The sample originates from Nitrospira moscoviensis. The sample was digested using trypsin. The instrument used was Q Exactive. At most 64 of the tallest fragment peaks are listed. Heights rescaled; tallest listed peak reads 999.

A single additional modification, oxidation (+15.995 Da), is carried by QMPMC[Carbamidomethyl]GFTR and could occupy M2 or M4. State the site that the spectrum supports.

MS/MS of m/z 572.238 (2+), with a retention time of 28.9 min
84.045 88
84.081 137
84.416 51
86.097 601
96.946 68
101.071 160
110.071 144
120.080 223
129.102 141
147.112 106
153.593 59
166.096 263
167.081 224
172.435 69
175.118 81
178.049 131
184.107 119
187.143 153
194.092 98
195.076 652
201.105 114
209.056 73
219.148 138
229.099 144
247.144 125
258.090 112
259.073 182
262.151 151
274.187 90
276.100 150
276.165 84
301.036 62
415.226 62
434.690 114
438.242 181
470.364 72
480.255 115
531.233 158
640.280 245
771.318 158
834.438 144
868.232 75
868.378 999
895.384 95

The site is M2, that is, QM[Oxidation]PMC[Carbamidomethyl]GFTR. What is seen for b2 at 276.100, y6 at 771.318 and y7 at 868.378 fits M2 and does not fit M4.

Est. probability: 0.99
Assigned peaks: 84.045 Q-17 immonium; 101.071 a1; 120.080 F immonium; 175.118 y1; 258.090 b2-18; 259.073 b2-17; 276.100 b2; 276.165 y2; 434.690 y7^2; 480.255 y4; 640.280 y5; 771.318 y6; 868.378 y7